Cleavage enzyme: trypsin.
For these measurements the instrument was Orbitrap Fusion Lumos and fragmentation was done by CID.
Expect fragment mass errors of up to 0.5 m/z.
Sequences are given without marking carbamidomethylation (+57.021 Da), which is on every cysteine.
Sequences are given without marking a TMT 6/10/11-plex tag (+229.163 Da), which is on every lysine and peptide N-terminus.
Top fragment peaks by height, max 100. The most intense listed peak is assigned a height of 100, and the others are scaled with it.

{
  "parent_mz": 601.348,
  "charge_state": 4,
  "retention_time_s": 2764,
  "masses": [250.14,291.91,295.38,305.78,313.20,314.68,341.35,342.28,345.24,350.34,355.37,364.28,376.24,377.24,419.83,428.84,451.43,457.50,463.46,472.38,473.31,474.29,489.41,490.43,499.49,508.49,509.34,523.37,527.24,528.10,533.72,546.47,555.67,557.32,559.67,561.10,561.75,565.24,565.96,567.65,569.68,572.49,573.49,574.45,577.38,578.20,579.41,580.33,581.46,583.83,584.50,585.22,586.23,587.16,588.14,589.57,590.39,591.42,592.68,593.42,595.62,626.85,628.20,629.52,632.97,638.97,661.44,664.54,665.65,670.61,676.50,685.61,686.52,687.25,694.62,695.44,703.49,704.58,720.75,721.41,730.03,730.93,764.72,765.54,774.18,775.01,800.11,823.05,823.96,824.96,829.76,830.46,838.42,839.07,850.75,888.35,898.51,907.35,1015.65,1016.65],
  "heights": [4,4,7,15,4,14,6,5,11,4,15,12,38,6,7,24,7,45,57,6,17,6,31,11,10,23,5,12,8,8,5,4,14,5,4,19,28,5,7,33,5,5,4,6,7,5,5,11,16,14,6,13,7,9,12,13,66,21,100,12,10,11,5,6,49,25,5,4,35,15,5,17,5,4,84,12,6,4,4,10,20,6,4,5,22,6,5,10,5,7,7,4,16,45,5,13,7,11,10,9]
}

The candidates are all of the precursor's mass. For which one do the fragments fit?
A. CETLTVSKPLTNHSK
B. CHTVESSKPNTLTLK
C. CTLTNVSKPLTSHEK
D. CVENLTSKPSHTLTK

Final answer: B, CHTVESSKPNTLTLK.

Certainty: 99%
Fragment ions: 376.24: y1, 489.41: y2, 590.39: y3, 703.49: y4, 1015.65: y7, 508.49: y7^2, 774.18: y10^2, 888.35: y12^2, 592.68: y12^3, 527.24: b2, 628.20: b3, 314.68: b3^2, 364.28: b4^2, 428.84: b5^2, 694.62: b8^2, 463.46: b8^3, 567.65: b11^3, 907.35: b12^2, 838.42: b5-H2O or y11^2, 377.24: y1+i, 490.43: y2+i, 591.42: y3+i